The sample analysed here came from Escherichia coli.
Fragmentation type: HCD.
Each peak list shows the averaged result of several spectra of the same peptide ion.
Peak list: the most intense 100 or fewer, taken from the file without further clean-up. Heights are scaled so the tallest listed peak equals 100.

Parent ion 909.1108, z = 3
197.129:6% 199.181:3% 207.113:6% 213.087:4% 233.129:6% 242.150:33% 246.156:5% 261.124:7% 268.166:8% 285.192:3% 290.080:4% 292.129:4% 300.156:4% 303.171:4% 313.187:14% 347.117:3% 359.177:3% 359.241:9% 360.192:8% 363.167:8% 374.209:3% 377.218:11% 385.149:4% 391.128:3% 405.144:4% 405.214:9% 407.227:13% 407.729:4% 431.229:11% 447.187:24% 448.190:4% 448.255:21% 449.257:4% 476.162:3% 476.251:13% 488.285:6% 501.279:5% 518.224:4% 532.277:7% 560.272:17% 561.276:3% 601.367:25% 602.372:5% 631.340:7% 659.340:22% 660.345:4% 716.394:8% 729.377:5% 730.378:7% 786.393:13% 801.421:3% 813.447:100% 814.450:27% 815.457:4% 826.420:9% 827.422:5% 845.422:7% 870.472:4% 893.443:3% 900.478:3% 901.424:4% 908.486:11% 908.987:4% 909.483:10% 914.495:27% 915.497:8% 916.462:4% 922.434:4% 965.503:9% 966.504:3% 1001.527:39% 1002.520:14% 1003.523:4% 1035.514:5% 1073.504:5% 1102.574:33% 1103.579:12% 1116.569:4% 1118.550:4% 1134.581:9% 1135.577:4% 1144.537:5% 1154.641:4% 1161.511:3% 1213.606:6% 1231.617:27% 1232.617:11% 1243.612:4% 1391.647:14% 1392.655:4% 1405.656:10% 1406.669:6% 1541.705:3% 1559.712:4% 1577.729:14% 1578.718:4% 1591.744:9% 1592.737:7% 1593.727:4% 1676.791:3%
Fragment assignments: y2 246.156; y3 359.241; y4 488.285; y5 601.367; y6 716.394; y7 813.447; y7++ 407.227; y8 914.495; y9 1001.527; y10 1102.574; y11 1231.617; y12 1405.656; y13 1591.744; b3 242.150; b4 405.214; b5 476.251; b9 922.434; b10 1035.514; b11 1134.581; y11-H2O 1213.606; y15-H2O++ 893.443; b11-H2O 1116.569; a4 377.218; a5 448.255; int(PD) 213.087; int(PY-CO) 233.129; int(PY) 261.124; int(ADL) 300.156; int(C[+71.0371]ET) 405.144; int(PYAD) 447.187; int(PYADL) 560.272; int(PYADLV) 659.340; y7++ 13C 407.729; int(PYAD) 13C 448.190; a5 13C 449.257; int(PYADL) 13C 561.276; y5 13C 602.372; int(PYADLV) 13C 660.345; y7 13C 814.450; y7 13C2 815.457; y8 13C 915.497; y9 13C 1002.520; y9 13C2 1003.523; y10 13C 1103.579; b11 13C 1135.577; y11 13C 1232.617; y12 13C 1406.669; y13 13C 1592.737; y13 13C2 1593.727
Sequence: GLAYAPYADLVWC[+71.0371]ETSTPDLELAR
Confidence in the match: very high
Mods: propionamide on C13; Protein match: Isocitrate lyase (aceA, P0A9G6); Protein positions: 276-299; Organism: Escherichia coli; Residues whose order the peaks leave open: G1-A3, P6-D9, A23-R24